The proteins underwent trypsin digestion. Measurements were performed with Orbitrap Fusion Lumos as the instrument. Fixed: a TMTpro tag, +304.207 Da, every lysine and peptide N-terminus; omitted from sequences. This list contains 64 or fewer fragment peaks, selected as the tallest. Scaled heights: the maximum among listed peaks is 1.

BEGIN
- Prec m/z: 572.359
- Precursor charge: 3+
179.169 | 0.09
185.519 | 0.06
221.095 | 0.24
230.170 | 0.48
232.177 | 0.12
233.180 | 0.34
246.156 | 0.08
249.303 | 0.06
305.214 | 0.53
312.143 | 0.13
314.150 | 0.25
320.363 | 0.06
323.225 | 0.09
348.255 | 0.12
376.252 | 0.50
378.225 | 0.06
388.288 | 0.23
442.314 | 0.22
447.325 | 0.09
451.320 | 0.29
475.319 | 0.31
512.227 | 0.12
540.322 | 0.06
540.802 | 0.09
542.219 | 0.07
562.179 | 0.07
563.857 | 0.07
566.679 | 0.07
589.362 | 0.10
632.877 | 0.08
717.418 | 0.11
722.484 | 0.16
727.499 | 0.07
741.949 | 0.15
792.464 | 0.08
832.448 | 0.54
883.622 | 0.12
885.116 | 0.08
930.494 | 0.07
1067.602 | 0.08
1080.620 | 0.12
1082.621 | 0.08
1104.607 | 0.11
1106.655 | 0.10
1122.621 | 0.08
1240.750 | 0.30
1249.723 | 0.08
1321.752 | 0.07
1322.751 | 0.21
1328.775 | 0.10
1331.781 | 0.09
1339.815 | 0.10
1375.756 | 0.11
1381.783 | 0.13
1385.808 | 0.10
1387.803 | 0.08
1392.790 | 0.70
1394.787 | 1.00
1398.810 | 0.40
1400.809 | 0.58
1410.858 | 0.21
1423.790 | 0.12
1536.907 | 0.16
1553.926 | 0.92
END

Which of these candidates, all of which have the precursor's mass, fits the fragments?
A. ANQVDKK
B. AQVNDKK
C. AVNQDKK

C, that is, AVNQDKK.

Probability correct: 0.99
Peak assignments: 832.448 b5; 305.214 tag ion; 376.252 b1; 475.319 b2; 1240.750 y5; 451.320 y1; 442.314 y2++; 348.255 a1; 883.622 y2; 717.418 b4; 1339.815 y6; 589.362 b3; 447.325 a2; 632.877 b6++; 566.679 precursor-NH3+++; 563.857 y4++